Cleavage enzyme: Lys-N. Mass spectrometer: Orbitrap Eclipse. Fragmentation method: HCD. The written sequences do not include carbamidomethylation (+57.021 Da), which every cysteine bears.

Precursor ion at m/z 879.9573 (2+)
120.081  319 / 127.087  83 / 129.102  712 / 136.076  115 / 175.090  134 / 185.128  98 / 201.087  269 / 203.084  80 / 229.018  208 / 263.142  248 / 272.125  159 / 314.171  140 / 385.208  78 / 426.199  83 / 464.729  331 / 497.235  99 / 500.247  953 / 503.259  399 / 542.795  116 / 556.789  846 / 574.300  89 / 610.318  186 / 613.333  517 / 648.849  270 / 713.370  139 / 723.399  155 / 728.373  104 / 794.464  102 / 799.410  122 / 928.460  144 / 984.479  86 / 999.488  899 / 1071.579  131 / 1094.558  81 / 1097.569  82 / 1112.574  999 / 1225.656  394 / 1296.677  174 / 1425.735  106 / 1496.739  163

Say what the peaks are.
1112.574: b11; 500.247: b10^2+; 999.488: b10; 556.789: b11^2+; 613.333: b12^2+; 503.259: b5; 1225.656: b12; 464.729: b9^2+; 648.849: b13^2+; 201.087: internal AE; 263.142: y2; 610.318: internal PQAEAL; 272.125: internal AEA; 928.460: b9; 314.171: internal EAL; 713.370: b14^2+; 175.090: internal AM-CO; 799.410: b8; 136.076: immonium Y; 1425.735: b14; 728.373: b7; 497.235: internal PQAEA; 185.128: internal AL; 426.199: internal PQAE; 1094.558: b11-H2O; 203.084: internal AM; 385.208: internal AEAL

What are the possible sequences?
KGPGYPQAEALLAEAML
P(correct): 0.99

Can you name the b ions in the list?
b5, b7, b8, b9, b10, b11, b12, b13 and b14.

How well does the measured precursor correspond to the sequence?
Error in ppm: -1.2 (calculated m/z 879.9584).